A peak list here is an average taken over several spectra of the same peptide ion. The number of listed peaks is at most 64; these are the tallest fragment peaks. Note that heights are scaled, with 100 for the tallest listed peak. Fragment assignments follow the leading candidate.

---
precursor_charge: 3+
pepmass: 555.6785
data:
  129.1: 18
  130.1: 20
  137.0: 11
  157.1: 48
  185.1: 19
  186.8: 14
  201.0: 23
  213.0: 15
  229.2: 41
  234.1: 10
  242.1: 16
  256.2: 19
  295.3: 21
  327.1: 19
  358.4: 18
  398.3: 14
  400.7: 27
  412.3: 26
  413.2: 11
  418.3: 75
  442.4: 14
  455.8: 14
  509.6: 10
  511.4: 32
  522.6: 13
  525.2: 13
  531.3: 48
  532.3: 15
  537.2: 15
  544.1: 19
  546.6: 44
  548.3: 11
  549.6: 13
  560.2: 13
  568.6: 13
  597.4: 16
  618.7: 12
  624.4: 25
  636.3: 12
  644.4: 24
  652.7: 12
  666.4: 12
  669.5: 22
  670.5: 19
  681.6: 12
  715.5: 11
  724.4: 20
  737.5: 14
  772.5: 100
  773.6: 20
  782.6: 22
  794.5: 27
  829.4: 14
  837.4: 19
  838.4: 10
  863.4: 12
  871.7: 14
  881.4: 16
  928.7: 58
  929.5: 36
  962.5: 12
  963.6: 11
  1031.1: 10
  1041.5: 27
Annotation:
- y3 +GWR, 418.3
- y4 +I, 531.3
- y5 +L, 644.4
- y6 +A, 715.5
- y6^2, 358.4
- y7 +G, 772.5
- y8 +V, 871.7
- y9 +G, 928.7
- b2 +AL, 185.1
- b3 +A, 256.2
- b5 +VG, 412.3
- b7 +VI, 624.4
- b8 +L, 737.5
- b9 +G, 794.5
- y1-H2O or a2, 157.1
- b12^2 or b6, 511.4
- y4+i, 532.3
- y7+i, 773.6
- y9+i, 929.5
Possible identities:
* ALAVGVILGVGALIGWR	firm
PTMs: none
Formula: C79H133N21O18
Calculated mass: 1664.0137 Da
Cleavages seen: 11 of 16
Protein's organism: Escherichia coli

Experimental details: The analysed material came from Escherichia coli. Peptide fragmentation: HCD. Expect fragment mass errors of up to 0.5 m/z.